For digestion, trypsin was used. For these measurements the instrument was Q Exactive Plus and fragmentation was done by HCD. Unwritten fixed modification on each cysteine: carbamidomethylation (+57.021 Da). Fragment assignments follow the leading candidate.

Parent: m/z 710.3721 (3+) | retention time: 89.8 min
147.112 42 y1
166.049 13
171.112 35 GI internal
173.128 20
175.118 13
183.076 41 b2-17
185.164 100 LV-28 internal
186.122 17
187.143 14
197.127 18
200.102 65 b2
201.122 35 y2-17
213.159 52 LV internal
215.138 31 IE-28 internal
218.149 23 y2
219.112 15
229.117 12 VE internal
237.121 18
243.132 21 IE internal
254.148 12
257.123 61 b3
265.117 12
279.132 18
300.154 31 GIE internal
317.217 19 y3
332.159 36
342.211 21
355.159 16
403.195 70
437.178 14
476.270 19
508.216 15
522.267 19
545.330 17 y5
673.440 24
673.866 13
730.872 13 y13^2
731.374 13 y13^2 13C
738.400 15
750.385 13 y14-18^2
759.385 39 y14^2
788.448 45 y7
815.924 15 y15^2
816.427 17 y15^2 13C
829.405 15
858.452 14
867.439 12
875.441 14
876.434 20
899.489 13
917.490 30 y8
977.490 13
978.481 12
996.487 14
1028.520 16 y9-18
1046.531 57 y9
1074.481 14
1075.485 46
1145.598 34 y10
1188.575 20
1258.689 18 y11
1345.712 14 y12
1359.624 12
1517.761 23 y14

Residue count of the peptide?
A total of 20 residues.

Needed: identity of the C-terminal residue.
K, lysine.

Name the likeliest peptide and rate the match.
AQGIEIGN(deam)SLVEEDKLDVAK (98%)

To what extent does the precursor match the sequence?
The computed m/z is 710.3706; the error is therefore +2.1 ppm.

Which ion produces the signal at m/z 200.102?
m/z 200.102 corresponds to b2, i.e. the first 2 residues (AQ), charge 1+.

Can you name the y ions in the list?
y1, y2, y3, y5, y7, y8, y9, y10, y11, y12, y13, y14 and y15.